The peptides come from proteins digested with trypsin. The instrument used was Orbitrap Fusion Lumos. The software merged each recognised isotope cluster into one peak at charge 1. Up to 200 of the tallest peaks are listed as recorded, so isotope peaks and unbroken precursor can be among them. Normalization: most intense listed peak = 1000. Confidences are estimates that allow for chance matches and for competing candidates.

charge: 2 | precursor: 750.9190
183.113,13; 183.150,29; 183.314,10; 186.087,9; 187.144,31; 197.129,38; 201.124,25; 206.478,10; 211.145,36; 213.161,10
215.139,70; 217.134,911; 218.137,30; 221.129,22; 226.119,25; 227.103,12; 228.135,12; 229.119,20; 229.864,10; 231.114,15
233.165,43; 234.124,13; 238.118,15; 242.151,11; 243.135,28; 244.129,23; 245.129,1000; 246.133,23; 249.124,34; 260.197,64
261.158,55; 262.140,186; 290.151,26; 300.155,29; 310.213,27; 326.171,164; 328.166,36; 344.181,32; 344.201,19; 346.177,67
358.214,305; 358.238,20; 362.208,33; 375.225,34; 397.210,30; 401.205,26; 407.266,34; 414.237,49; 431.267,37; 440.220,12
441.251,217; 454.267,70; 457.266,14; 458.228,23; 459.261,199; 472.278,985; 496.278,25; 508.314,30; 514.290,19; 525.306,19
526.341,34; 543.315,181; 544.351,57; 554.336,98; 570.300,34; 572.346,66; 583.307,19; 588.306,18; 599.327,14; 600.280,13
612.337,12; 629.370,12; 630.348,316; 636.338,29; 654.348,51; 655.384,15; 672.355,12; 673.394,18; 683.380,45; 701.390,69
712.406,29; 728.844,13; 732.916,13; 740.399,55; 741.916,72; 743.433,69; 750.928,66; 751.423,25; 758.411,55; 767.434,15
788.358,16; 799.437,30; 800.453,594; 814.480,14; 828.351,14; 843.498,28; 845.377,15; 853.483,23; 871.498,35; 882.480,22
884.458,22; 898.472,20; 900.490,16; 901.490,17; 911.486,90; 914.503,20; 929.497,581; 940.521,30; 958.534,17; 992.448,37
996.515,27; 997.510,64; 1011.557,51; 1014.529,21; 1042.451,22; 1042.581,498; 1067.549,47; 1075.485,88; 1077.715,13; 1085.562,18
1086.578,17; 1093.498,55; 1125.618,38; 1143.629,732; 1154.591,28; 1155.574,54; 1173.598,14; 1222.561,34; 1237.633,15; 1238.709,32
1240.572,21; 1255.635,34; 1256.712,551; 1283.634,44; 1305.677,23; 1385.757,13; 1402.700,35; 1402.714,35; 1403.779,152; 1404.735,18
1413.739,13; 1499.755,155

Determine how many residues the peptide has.
It has 14 residues.

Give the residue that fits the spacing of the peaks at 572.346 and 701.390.
A residue mass of 129.043, that of glutamate (E), matches the observed gap of 129.044.

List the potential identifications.
PFLTLEGISAPLDK
Confidence in the match: 0.99
Alternative assignments: n/a

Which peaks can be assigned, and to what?
y2	262.14
y3	375.23
y4	472.28
y5	543.32
y6	630.35
y7	743.43
y8	800.45
y9	929.50
y10	1042.58
y11	1143.63
y12	1256.71
y13	1403.78
b2	245.13
b3	358.21
b4	459.26
b5	572.35
b6	701.39
b7	758.41
b8	871.50
b9	958.53
y2-H2O	244.13
y4-H2O	454.27
y5-H2O	525.31
y6-H2O	612.34
y9-H2O	911.49
y11-H2O	1125.62
y12-H2O	1238.71
b4-H2O	441.25
b5-H2O	554.34
b6-H2O	683.38
b7-H2O	740.40
b8-H2O	853.48
b9-H2O	940.52
b10-H2O	1011.56
a2	217.13
a4	431.27
a5	544.35
a6	673.39
a8	843.50
p-H2O²⁺	741.92
internal IS-H2O	183.11
internal PL-CO	183.15
internal LT-CO	187.14
internal LT-H2O	197.13
internal IS	201.12
internal PL	211.15
internal LT	215.14
internal LD	229.12
internal LE	243.14
internal LEG	300.16
internal PLD	326.17
internal TLE	344.18
internal FLT	362.21
internal APLD	397.21
internal TLEG	401.21
internal LTLE	457.27
a2 iso1	218.14
b2 iso1	246.13

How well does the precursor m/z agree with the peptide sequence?
theoretical_mz=750.9190; error=-0.1 ppm.